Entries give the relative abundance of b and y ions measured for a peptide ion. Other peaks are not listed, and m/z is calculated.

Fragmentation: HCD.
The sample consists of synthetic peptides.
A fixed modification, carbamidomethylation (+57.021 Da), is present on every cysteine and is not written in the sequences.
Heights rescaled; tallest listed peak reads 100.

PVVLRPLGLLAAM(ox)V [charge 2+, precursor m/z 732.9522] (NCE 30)
<peaks>
  1268.7759 = 14 <y12+>
  1200.7827 = 46 <b12+>
  1169.7075 = 8 <y11+>
  1129.7456 = 44 <b11+>
  1058.7085 = 36 <b10+>
  1056.6234 = 6 <y10+>
  945.6244 = 31 <b9+>
  900.5223 = 5 <y9+>
  832.5403 = 4 <b8+>
  775.5189 = 5 <b7+>
  674.4127 = 7 <b13++>
  600.8950 = 36 <b12++>
  565.3820 = 100 <b5+>
  529.8578 = 42 <b10++>
  520.2800 = 5 <y5+>
  473.3158 = 14 <b9++>
  407.1959 = 12 <y4+>
  336.1588 = 29 <y3+>
  296.1969 = 11 <b3+>
  265.1216 = 64 <y2+>
  197.1284 = 24 <b2+>
  118.0863 = 2 <y1+>
</peaks>

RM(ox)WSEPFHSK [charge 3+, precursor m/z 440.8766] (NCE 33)
<peaks>
  950.4189 = 2 <b7+>
  831.3995 = 6 <y7+>
  744.3675 = 5 <y6+>
  706.2977 = 26 <b5+>
  615.3250 = 100 <y5+>
  577.2551 = 47 <b4+>
  518.2722 = 34 <y4+>
  490.2231 = 29 <b3+>
  402.1789 = 2 <b6++>
  371.2037 = 61 <y3+>
  308.1661 = 37 <y5++>
  304.1438 = 29 <b2+>
  289.1312 = 2 <b4++>
  245.6152 = 3 <b3++>
  234.1448 = 25 <y2+>
  186.1055 = 2 <y3++>
  147.1128 = 22 <y1+>
</peaks>

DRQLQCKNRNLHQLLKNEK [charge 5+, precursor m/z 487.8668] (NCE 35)
<peaks>
  872.5200 = 5 <y7+>
  782.3997 = 27 <b12++>
  744.4614 = 16 <y6+>
  713.8702 = 9 <b11++>
  657.3282 = 7 <b10++>
  641.3365 = 15 <b5+>
  640.0111 = 9 <b15+++>
  631.3774 = 29 <y5+>
  602.3164 = 27 <b14+++>
  598.9967 = 42 <y14+++>
  564.6218 = 67 <b13+++>
  545.6531 = 11 <y13+++>
  521.9355 = 65 <b12+++>
  518.2933 = 45 <y4+>
  513.2780 = 85 <b4+>
  505.2931 = 11 <y8++>
  502.9548 = 7 <y12+++>
  476.2492 = 7 <b11+++>
  465.2347 = 5 <b7++>
  438.5546 = 5 <b10+++>
  401.1872 = 15 <b6++>
  400.1939 = 91 <b3+>
  390.1983 = 44 <y3+>
  372.7343 = 7 <y6++>
  321.1719 = 5 <b5++>
  316.1923 = 5 <y5++>
  276.1554 = 15 <y2+>
  272.1353 = 33 <b2+>
  200.6006 = 2 <b3++>
  147.1128 = 100 <y1+>
</peaks>

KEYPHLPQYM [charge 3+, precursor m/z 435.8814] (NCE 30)
<peaks>
  993.5153 = 12 <b8+>
  768.4039 = 54 <b6+>
  655.3198 = 16 <b5+>
  578.7929 = 11 <b9++>
  518.2609 = 3 <b4+>
  497.2613 = 97 <b8++>
  433.2320 = 24 <b7++>
  421.2082 = 9 <b3+>
  384.7056 = 31 <b6++>
  328.1635 = 17 <b5++>
  313.1216 = 32 <y2+>
  258.1448 = 4 <b2+>
  150.0583 = 100 <y1+>
</peaks>

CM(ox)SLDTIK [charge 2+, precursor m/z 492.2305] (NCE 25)
<peaks>
  837.3481 = 2 <b7+>
  823.4230 = 13 <y7+>
  724.2640 = 6 <b6+>
  676.3876 = 100 <y6+>
  623.2164 = 14 <b5+>
  589.3555 = 17 <y5+>
  508.1894 = 1 <b4+>
  476.2715 = 20 <y4+>
  412.2151 = 4 <y7++>
  395.1053 = 6 <b3+>
  361.2445 = 22 <y3+>
  308.0733 = 28 <b2+>
  260.1969 = 8 <y2+>
  147.1128 = 37 <y1+>
</peaks>